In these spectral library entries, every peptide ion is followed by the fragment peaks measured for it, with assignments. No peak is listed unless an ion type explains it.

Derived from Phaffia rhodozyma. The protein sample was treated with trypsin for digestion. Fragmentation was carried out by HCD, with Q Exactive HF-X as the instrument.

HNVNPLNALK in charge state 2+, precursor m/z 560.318
#1 (110.072 100.00) imm. H
#2 (129.102 54.49) y1-H2O
#3 (130.086 25.17) y1-NH3
#4 (147.113 39.75) y1
#5 (252.109 33.57) b2
#6 (260.196 14.36) y2
#7 (281.640 9.57) b5++
#8 (395.203 11.29) b7++
#9 (430.721 9.19) b8++
#10 (465.219 15.71) b4
#11 (655.414 14.27) y6
#12 (769.455 11.65) y7
#13 (860.442 12.49) b8
#14 (868.525 16.92) y8
#15 (982.567 22.42) y9
Certainty: confident, 99%

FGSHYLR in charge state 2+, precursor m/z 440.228
#1 (110.072 29.86) imm. H
#2 (120.081 100.00) imm. F
#3 (136.076 32.46) imm. Y
#4 (175.119 33.34) y1
#5 (177.102 12.92) a2
#6 (205.097 20.41) b2
#7 (288.203 13.26) y2
#8 (294.666 56.35) y4++
#9 (329.177 12.70) y5-H2O++
#10 (338.182 25.88) y5++
#11 (357.687 13.65) y6-H2O++
#12 (366.693 38.41) y6++
#13 (451.266 51.36) y3
#14 (588.325 21.31) y4
#15 (675.358 24.29) y5
#16 (732.379 41.68) y6
Certainty: confident, 99%

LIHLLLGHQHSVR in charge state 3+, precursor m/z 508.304
#1 (110.072 65.16) imm. H
#2 (175.119 33.05) y1
#3 (199.180 55.85) a2
#4 (227.175 23.58) b2
#5 (364.233 40.99) b3
#6 (432.914 100.00) y11+++
#7 (467.254 33.71) y8++
#8 (498.278 29.03) y4
#9 (523.797 31.59) y9++
#10 (580.338 48.99) y10++
#11 (626.335 22.23) y5
#12 (648.867 33.98) y11++
Certainty: confident, 99%

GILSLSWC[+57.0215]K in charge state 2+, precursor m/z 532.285
#1 (129.102 5.90) y1-H2O
#2 (130.086 4.86) y1-NH3
#3 (133.043 4.78) imm. C(cam)
#4 (143.118 100.00) a2
#5 (147.113 9.86) y1
#6 (159.092 10.27) imm. W
#7 (171.113 50.20) b2
#8 (173.128 13.57) int. LS-CO
#9 (201.123 18.21) int. LS
#10 (274.118 5.82) int. SW
#11 (284.197 10.00) b3
#12 (289.133 6.57) y2-H2O
#13 (307.143 49.37) y2
#14 (347.117 4.94) int. WC[+57.0215]
#15 (353.218 9.08) b4-H2O
#16 (371.229 4.86) b4
#17 (493.223 23.28) y3
#18 (580.255 49.22) y4
#19 (693.338 33.64) y5
#20 (762.360 4.89) y6-H2O
#21 (780.370 78.37) y6
#22 (875.445 5.76) y7-H2O
#23 (893.455 46.61) y7
Certainty: confident, 99%

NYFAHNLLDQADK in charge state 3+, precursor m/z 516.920
#1 (110.071 23.67) imm. H
#2 (120.081 84.55) imm. F
#3 (129.102 40.35) y1-H2O
#4 (130.086 22.79) y1-NH3
#5 (136.076 100.00) imm. Y
#6 (147.113 40.91) y1
#7 (250.118 49.87) a2
#8 (262.140 13.52) y2
#9 (461.234 14.62) y4
#10 (527.270 25.77) y9++
#11 (576.261 41.34) y5
#12 (689.349 27.86) y6
#13 (916.473 17.02) y8
Certainty: confident, 99%

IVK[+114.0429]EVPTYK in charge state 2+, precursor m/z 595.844
#1 (129.102 43.80) y1-H2O
#2 (130.086 17.77) y1-NH3
#3 (136.076 32.64) imm. Y
#4 (147.113 37.43) y1
#5 (185.165 87.89) a2
#6 (213.160 30.13) b2
#7 (310.175 19.92) y2
#8 (471.256 33.13) int. VK[+114.0429]E
#9 (489.766 39.36) y7++
#10 (508.276 100.00) y4
#11 (539.300 48.27) y8++
#12 (607.345 25.07) y5
#13 (736.386 35.94) y6
#14 (978.525 58.54) y7
Certainty: confident, 99%